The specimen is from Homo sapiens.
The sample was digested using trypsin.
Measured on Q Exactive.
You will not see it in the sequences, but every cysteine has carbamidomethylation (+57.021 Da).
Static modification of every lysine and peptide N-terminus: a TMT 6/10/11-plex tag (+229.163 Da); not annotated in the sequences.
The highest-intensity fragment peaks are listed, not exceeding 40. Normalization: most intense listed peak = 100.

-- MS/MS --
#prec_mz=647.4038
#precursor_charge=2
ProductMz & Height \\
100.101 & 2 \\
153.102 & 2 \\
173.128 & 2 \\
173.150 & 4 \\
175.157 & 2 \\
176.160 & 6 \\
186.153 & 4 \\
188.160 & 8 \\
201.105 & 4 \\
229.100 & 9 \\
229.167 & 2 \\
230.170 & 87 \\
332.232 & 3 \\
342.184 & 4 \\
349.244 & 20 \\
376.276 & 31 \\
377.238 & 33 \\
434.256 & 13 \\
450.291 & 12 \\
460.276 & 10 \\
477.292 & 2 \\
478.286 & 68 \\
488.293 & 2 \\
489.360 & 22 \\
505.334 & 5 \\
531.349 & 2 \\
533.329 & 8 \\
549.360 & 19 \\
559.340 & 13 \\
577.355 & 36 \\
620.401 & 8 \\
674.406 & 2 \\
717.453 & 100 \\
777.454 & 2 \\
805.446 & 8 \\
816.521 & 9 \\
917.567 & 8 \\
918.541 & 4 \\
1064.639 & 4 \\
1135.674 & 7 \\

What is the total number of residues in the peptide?
Length: 7 residues.

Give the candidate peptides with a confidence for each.
FTVPMLK
Confidence in the match: almost certain

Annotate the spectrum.
mz,ion
376.276,y1
489.360,y2
620.401,y3
717.453,y4
816.521,y5
917.567,y6
377.238,b1
478.286,b2
577.355,b3
674.406,b4
805.446,b5
460.276,b2-H2O
559.340,b3-H2O
349.244,a1
450.291,a2
549.360,a3
777.454,a5
201.105,int(PM-CO)
229.100,int(PM)
342.184,int(PML)
230.170,tag ion

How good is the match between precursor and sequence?
The calculated m/z equals 647.4039; accordingly, the error equals -0.1 ppm.

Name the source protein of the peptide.
X-ray repair cross-complementing protein 6 (XRCC6, P12956), residues 576 to 582.